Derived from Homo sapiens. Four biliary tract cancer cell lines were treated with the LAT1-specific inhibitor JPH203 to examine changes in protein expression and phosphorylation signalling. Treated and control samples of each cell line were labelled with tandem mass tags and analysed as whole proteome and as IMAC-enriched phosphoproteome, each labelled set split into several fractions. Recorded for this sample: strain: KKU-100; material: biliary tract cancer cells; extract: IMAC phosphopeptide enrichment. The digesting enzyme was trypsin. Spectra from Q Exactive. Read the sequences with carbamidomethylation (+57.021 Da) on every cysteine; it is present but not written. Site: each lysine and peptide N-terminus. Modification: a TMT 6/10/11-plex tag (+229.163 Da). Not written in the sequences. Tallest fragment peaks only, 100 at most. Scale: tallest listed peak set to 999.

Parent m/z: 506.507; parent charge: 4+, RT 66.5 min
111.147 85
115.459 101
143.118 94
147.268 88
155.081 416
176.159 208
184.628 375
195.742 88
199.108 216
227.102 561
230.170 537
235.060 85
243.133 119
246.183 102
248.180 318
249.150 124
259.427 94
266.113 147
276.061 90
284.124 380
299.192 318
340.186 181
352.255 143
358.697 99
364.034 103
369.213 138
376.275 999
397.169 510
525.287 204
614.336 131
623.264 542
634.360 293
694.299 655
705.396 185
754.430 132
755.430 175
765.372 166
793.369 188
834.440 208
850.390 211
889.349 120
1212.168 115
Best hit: S(ph)PEAVGPELEAEEK [0.99]
Explained intensity: 54%
Bonds covered: 9 of 13
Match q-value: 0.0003
Organism: Homo sapiens
Order taken from the database: P2-E3, P7-L9
Labelled peaks:
376.275: y(1)
694.299: b(4)
623.264: b(3)
230.170: whole tag
397.169: b(1)
284.124: int(GPE)
634.360: y(3)
850.390: b(6)
834.440: y(5)
525.287: b(3)-H3PO4
793.369: b(5)
705.396: y(4)
340.186: int(PEL)
765.372: a(5)
266.113: int(GPE-H2O)